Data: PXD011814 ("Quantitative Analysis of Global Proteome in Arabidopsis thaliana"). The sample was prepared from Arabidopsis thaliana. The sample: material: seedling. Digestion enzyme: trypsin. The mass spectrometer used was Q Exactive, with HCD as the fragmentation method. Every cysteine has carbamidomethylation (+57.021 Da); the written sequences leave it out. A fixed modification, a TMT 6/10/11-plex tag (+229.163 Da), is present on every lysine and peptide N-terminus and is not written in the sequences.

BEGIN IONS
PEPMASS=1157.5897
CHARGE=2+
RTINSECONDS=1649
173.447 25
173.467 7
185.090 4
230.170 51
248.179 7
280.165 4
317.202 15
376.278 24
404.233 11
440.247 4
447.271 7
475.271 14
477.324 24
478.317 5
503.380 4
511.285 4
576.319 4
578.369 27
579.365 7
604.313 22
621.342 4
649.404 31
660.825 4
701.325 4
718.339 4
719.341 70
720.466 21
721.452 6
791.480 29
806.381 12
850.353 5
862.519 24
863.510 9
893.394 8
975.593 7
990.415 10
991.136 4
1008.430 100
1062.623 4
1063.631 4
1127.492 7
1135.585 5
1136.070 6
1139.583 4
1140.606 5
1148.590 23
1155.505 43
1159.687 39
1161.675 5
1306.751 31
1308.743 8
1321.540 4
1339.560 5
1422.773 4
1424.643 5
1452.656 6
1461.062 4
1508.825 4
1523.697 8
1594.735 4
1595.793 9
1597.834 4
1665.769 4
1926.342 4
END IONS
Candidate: SSAEDSSDFPSLAAAATTK - 0.99
PTMs: only the fixed ones | Molecular formula: C93[13C]8H162N22[15N]2O37 | Monoisotopic mass: 2313.1742 Da | Precursor mass error: -4.0 ppm | Residues whose order the peaks leave open: none
Marked peaks:
185.090 int(PS)
230.170 tag ion
317.202 b1+
376.278 y1+
404.233 b2+
440.247 int(PSLAA)
447.271 a3+
475.271 b3+
477.324 y2+
511.285 int(PSLAAA)
576.319 a4+
578.369 y3+
604.313 b4+
649.404 y4+
701.325 b5-H2O+
719.341 b5+
791.480 y6+
806.381 b6+
862.519 y7+
893.394 b7+
975.593 y8+
990.415 b8-H2O+
1008.430 b8+
1062.623 y9+
1063.631 y9+ isotope
1148.590 precursor-H2O++
1155.505 b9+
1159.687 y10+
1306.751 y11+
1339.560 b11+
1452.656 b12+
1508.825 y13+
1523.697 b13+
1594.735 b14+
1665.769 b15+